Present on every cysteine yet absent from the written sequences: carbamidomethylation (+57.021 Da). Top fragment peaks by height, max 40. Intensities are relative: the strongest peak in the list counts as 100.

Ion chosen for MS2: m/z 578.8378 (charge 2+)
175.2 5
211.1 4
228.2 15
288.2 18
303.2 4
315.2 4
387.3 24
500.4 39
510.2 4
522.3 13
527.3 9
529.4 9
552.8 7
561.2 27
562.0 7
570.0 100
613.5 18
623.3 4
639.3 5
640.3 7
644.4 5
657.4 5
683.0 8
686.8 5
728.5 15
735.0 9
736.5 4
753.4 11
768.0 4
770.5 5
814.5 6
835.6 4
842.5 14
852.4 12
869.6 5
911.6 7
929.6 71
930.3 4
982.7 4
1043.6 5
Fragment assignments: y1 (175.2) | b2-17 (211.1) | b2 (228.2) | y2 (288.2) | b3 (315.2) | y3 (387.3) | y4 (500.4) | y9^2+ (522.3) | b5-17 (527.3) | parent-18^2+ (570.0) | y5 (613.5) | b6-18 (639.3) | b6-17 (640.3) | b6 (657.4) | y6 (728.5) | b7-17 (753.4) | b7 (770.5) | y7 (842.5) | b8-17 (852.4) | b8 (869.6) | y8-18 (911.6) | y8 (929.6) | b9 (982.7) | y9 (1043.6)
Proposed peptide: LNSNDILVLR
Posterior probability: 0.99
Other contenders: -
PTMs: none | Molecular formula: C50H89N15O16 | Monoisotopic mass: 1155.6612 Da | From protein: Phage repressor (NWMN_1812, A0A0H3K9C9) | Taxon: Staphylococcus aureus | Precursor neutral mass: 1155.661 Da

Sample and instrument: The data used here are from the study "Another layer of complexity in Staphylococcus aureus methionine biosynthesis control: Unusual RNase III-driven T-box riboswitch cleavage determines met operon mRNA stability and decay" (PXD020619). The sample comes from Staphylococcus aureus subsp. aureus str. Newman. Cleavage enzyme: trypsin. Fragment tolerance: 0.5 m/z.